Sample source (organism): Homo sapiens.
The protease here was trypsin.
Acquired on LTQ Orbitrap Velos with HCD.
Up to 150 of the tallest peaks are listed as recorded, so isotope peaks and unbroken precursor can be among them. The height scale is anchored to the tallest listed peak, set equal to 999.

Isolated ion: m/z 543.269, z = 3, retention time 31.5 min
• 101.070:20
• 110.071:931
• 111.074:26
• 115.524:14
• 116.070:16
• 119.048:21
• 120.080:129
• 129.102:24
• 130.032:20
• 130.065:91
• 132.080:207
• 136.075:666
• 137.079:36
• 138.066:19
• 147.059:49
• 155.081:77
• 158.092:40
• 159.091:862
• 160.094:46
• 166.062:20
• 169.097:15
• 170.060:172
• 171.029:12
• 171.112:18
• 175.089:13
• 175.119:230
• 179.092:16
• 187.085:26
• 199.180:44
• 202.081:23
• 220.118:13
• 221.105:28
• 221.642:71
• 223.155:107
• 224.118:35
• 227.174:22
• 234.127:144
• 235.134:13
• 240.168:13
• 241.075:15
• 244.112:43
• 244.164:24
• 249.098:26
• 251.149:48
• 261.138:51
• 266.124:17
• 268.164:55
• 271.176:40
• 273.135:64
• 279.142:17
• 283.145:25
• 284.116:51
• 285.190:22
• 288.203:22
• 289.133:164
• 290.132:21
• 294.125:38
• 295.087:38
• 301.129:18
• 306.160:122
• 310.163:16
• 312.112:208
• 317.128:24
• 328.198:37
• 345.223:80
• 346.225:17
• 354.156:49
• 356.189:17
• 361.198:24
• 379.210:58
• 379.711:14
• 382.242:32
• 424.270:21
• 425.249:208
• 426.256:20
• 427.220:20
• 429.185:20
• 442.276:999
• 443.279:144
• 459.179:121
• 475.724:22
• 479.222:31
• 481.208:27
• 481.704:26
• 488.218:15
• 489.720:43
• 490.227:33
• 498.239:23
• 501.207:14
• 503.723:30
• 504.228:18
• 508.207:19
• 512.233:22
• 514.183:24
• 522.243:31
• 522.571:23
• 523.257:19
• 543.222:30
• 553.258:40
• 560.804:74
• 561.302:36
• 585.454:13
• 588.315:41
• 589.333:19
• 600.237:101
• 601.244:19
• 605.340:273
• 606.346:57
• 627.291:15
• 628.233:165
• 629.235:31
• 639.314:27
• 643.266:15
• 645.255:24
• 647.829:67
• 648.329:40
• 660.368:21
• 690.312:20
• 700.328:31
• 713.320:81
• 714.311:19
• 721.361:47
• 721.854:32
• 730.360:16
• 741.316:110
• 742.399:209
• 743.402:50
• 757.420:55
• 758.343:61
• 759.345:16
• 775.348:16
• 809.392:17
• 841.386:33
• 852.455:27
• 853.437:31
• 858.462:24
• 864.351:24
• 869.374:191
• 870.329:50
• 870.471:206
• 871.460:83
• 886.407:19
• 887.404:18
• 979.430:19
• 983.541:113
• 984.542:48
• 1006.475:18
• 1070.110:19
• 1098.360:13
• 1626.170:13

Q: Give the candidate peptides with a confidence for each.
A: WFC[Propionamide]HIQHYPGIR
Assignment confidence: high

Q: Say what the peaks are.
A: 101.070 = imm. Q, 110.071 = imm. H, 111.074 = imm. H+i, 120.080 = imm. F, 136.075 = imm. Y, 137.079 = imm. Y+i, 155.081 = int. PG, 158.092 = y1-NH3, 159.091 = imm. W, 160.094 = imm. W+i, 171.112 = int. GI, 175.119 = y1, 221.642 = y4^2, 223.155 = int. HI-CO, 251.149 = int. HI, 266.124 = int. QH, 268.164 = int. PGI, 271.176 = y2-NH3, 273.135 = int. HY-CO, 284.116 = int. C[Propionamide]H-CO, 288.203 = y2, 301.129 = int. HY, 306.160 = a2, 312.112 = int. C[Propionamide]H, 328.198 = y3-NH3, 345.223 = y3, 346.225 = y3+i, 379.210 = int. HIQ, 424.270 = y4-H2O, 425.249 = y4-NH3, 426.256 = y4-NH3+i, 427.220 = y7-NH3^2, 429.185 = int. QHY, 442.276 = y4, 443.279 = y4+i, 459.179 = int. FC[Propionamide]H, 503.723 = b7-NH3^2, 504.228 = b7-NH3^2+i, 512.233 = b7^2, 553.258 = int. C[Propionamide]HIQ, 560.804 = y9^2, 561.302 = y9^2+i, 588.315 = y5-NH3, 605.340 = y5, 606.346 = y5+i, 639.314 = y10-NH3^2, 645.255 = b4, 647.829 = y10^2, 648.329 = y10^2+i, 721.361 = y11^2, 742.399 = y6, 743.402 = y6+i, 758.343 = b5, 759.345 = b5+i, 853.437 = y7-NH3, 869.374 = b6-NH3, 886.407 = b6, 887.404 = b6+i, 983.541 = y8, 984.542 = y8+i